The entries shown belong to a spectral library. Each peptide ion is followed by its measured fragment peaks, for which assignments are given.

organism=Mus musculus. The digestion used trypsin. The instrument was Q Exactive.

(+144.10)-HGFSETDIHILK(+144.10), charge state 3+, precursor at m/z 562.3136
1403.77 31 y11;
1199.68 33 y9;
1031.49 163 b8;
1024.45 34;
1003.50 42 a8;
983.60 31 y7;
980.49 223;
978.50 63;
918.41 609 b7;
917.41 32;
900.40 58 b7-18;
887.39 78;
882.55 32 y6;
863.48 33;
849.46 122;
797.29 118;
785.37 48 b6-18;
774.31 68;
770.92 67;
767.53 57 y5;
735.41 40;
702.33 76 b5;
663.36 30;
654.44 211 y4;
622.33 82;
584.78 38 b9(2+);
575.28 77;
555.28 57 b4-18;
548.33 73;
530.34 50;
517.38 611 y3;
515.38 31;
486.26 85 b3;
477.29 39;
459.71 77 b7(2+);
458.27 44 a3;
450.70 40 b7-18(2+);
431.20 75;
404.30 999 y2;
402.30 52;
388.27 50;
384.27 50 y5(2+);
364.23 57 int(IHI);
346.22 40;
342.16 38;
327.73 300 y4(2+);
324.14 58;
291.21 662 y1;
282.17 64 b1;
260.14 36;
251.15 227 int(IH);
234.12 54;
223.15 191 int(IH-28);
217.08 46 int(SE);
195.09 118;
182.07 32;
179.06 71;
177.10 44;
175.12 72;
166.06 69;
145.11 147 whole tag;
136.08 41;
120.08 43 immonium F;
110.07 649 immonium H
Reliability: 0.99

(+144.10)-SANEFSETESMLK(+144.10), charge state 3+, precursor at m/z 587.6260
1029.53 249;
1028.58 108;
1017.54 284;
992.44 104 b8-18;
918.47 258;
909.41 148 b7;
882.47 104;
858.48 75;
852.46 106 y6;
820.40 68;
805.39 309;
780.36 178 b6;
762.35 240 b6-18;
751.42 147 y5;
733.40 74 y5-18;
730.43 129;
693.33 306 b5;
676.34 317;
672.39 150;
671.38 76;
665.34 95 a5;
649.33 99;
640.34 72;
622.37 426 y4;
603.27 80;
600.35 96;
546.26 771 b4;
541.31 90;
535.34 241 y3;
525.32 155;
518.27 129 a4;
473.33 124;
417.22 275 b3;
404.30 665 y2;
378.25 189;
373.26 94;
359.24 82;
300.12 135;
292.18 116;
291.21 999 y1;
288.20 78;
272.17 92;
258.19 84;
256.15 99;
246.16 95;
232.14 117 b1;
231.10 77 int(ET);
230.11 99;
228.18 68;
228.13 100;
217.08 77 int(SE);
213.09 119 int(ET-18);
199.07 119 int(SE-18);
175.12 436;
169.13 77;
163.12 78;
159.09 98;
157.08 244;
145.11 357 whole tag;
136.08 310;
120.08 406 immonium F;
110.07 213;
104.05 79 immonium M;
102.06 186 immonium E
Reliability: 0.99

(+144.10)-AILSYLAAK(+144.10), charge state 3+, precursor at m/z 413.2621
807.45 56;
779.46 62;
674.40 55 b5-18;
644.39 65;
576.33 116;
529.35 201 b4;
511.34 458 b4-18;
487.33 67;
476.30 209;
473.28 154;
465.30 89;
448.27 90;
442.32 253 b3;
433.29 426 y3;
421.22 78;
405.26 147;
404.30 121;
402.25 91;
392.26 93;
390.23 88;
374.25 94;
372.24 105;
362.25 403 y2;
358.22 57;
329.23 302 b2;
322.70 66;
313.69 56;
308.70 57;
301.23 57 a2;
301.20 132;
292.18 140;
291.21 789 y1;
284.16 58;
272.17 69;
259.15 85;
258.19 59;
255.65 73;
255.15 66;
246.19 60;
241.66 72;
241.15 58;
236.07 94;
229.12 82;
228.18 62;
223.15 60;
216.15 213 b1;
201.12 58 int(LS);
199.11 54;
185.13 67 int(LA);
185.09 69;
179.05 244;
175.12 257;
167.08 64;
163.12 64;
162.02 85;
159.09 142;
157.13 79 int(LA-28);
145.11 305 whole tag;
136.08 999 immonium Y;
133.04 92;
130.07 73;
120.08 473;
119.05 59;
110.07 435
Reliability: 0.99

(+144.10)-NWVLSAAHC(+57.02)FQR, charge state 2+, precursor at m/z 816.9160
1489.73 280;
1488.71 265;
1374.67 191 y11;
1188.59 232 y10;
1089.53 593 y9;
1051.46 123;
976.44 406 y8;
970.50 251;
903.44 252;
889.41 235 y7;
888.40 198;
832.40 158;
823.43 258;
747.34 147 y5;
741.39 272;
730.31 180 y5-17;
705.36 172;
664.36 166;
654.33 170;
640.29 109;
619.27 167;
610.28 161 y4;
594.32 356;
575.32 486;
573.31 123;
557.30 177;
551.28 451;
544.30 426 b3;
523.28 202;
516.30 163 a3;
507.29 249;
488.28 120;
445.23 619 b2;
420.23 272;
417.24 165 a2;
371.20 115;
370.17 127;
345.23 120;
298.10 204 int(HC(+57.02));
291.21 784;
276.13 120 int(FQ);
273.17 421;
259.15 999 b1;
258.19 154;
245.17 161;
232.14 161;
231.16 162 a1;
228.18 164;
216.10 173;
213.09 116;
209.10 109 int(AH);
175.12 718 y1;
163.12 169;
159.09 448 immonium W;
158.09 143 y1-17;
149.64 201;
149.62 214;
149.61 139;
145.11 144;
145.11 801 whole tag;
136.08 399;
130.07 136;
120.08 304 immonium F;
110.07 666 immonium H
Reliability: 0.99

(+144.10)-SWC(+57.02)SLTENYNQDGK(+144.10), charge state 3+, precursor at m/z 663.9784
1183.58 46;
1122.50 95 b8;
1094.49 37 y8-17;
1008.46 88 b7;
990.45 72 b7-18;
982.47 38 y7;
965.44 41 y7-17;
937.37 51;
879.41 80 b6;
868.43 82 y6;
861.41 253 b6-18;
851.41 47 y6-17;
778.37 189 b5;
760.36 225 b5-18;
750.37 92 a5;
705.36 245 y5;
688.34 115 y5-17;
687.36 36 y5-18;
671.31 53;
670.33 51;
647.27 358 b4-18;
637.29 66;
602.35 40;
601.31 43;
591.32 155 y4;
578.25 226 b3;
574.30 233 y4-17;
573.31 66 y4-18;
556.26 113 y8(2+);
550.26 100 a3;
487.24 190;
481.73 47;
463.26 374 y3;
445.25 43 y3-18;
440.21 78;
431.21 56;
428.23 44;
418.22 136 b2;
348.24 999 y2;
346.23 35;
345.14 39 int(TEN);
344.12 46;
322.19 65;
291.21 191 y1;
287.64 47;
287.16 44 y4-18(2+);
278.64 56;
278.11 60 int(NY);
275.63 45;
261.09 47;
250.12 72 int(NY-28);
244.09 40 int(EN);
233.09 54;
232.14 101 b1;
231.10 77 int(TE);
228.18 54;
227.10 37;
226.08 83 int(EN-18);
203.10 49 int(TE-28);
175.12 63;
145.11 132 whole tag;
136.08 507 immonium Y;
110.07 43;
102.06 58 immonium E
Reliability: 0.99